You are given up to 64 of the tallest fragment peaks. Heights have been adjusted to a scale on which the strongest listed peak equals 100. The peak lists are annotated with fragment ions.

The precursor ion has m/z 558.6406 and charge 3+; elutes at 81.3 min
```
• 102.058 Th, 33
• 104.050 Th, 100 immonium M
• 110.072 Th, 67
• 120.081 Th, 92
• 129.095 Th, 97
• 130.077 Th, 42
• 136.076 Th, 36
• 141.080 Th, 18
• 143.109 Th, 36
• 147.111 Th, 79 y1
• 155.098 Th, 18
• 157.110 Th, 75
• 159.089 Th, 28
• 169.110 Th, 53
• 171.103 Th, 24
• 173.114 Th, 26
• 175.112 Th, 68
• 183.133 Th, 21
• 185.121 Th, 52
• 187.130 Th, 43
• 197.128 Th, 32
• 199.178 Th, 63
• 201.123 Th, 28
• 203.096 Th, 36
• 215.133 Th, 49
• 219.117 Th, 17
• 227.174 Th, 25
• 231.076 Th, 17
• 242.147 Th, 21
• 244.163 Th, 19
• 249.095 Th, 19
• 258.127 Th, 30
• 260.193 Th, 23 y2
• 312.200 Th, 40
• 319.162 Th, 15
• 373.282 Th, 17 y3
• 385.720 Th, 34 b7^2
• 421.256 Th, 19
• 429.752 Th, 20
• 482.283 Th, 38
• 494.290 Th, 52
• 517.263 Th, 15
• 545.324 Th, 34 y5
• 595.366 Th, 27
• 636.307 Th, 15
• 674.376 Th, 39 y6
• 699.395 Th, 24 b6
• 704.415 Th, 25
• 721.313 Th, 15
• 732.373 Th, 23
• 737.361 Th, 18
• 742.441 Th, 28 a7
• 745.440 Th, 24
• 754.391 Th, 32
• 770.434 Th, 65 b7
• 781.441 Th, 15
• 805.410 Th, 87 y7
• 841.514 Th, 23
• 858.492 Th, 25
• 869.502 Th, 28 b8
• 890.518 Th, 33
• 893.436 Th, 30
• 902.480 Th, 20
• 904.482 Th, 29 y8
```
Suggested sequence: KRPVSMAVMEGDLLK
ID confidence: near certain, 99%
Modified residues: none
Elemental formula: C72H128N20O21S2
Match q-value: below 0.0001
From protein: Rho GTPase-activating protein 17 (ARHGAP17, A0A8V0Z535)
Location: 481-495

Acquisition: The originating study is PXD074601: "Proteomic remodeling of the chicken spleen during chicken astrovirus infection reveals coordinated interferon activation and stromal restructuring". The sample comes from Gallus gallus. Recorded for this sample: strain: specific-pathogen-free White Leghorn; material: spleen; time: 4 days post-infection. Proteolysis: trypsin. Instrument of acquisition: Q Exactive.